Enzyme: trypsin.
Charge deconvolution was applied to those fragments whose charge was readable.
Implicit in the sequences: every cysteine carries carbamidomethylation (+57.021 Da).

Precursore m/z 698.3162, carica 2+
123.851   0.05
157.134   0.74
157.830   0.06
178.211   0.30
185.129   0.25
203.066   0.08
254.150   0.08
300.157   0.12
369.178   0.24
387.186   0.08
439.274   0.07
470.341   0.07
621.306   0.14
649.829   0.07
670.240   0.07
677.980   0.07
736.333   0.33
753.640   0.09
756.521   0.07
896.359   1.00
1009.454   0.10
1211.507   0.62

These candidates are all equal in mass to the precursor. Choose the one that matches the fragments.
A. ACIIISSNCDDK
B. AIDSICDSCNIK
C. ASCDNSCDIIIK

Chosen: B (AIDSICDSCNIK).

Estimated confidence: very high
Peak labels: a2 = 157.13, b2 = 185.13, internal DS = 203.07, b3 = 300.16, b4-H2O = 369.18, b4 = 387.19, y5 = 621.31, y6 = 736.33, y7 = 896.36, y8 = 1009.45, y10 = 1211.51